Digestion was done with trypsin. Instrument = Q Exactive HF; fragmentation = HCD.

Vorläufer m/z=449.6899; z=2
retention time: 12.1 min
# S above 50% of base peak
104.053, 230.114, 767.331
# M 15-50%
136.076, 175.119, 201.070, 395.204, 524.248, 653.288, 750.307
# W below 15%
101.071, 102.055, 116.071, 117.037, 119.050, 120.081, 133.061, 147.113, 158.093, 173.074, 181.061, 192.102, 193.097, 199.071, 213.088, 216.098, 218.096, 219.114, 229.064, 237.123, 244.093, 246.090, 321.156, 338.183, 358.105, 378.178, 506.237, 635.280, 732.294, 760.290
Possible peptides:
* MNEEGYR (prob. 99%)
Modified residues: none | Molecular formula: C36H55N11O14S | Precursor mass error: +0.2 ppm | Explained intensity: 74% | Observed mass: 897.365 Da | Stretches of unproven order: none
Peak identities: 102.055 [immonium E] | 104.053 [immonium M] | 136.076 [immonium Y] | 158.093 [y1-NH3] | 175.119 [y1] | 216.098 [int(NE-CO)] | 218.096 [a2] | 229.064 [b2-NH3] | 244.093 [int(NE)] | 246.090 [b2] | 321.156 [y2-NH3] | 338.183 [y2] | 358.105 [b3-NH3] | 378.178 [y3-NH3] | 395.204 [y3] | 506.237 [y4-H2O] | 524.248 [y4] | 635.280 [y5-H2O] | 653.288 [y5] | 750.307 [y6-NH3] | 767.331 [y6]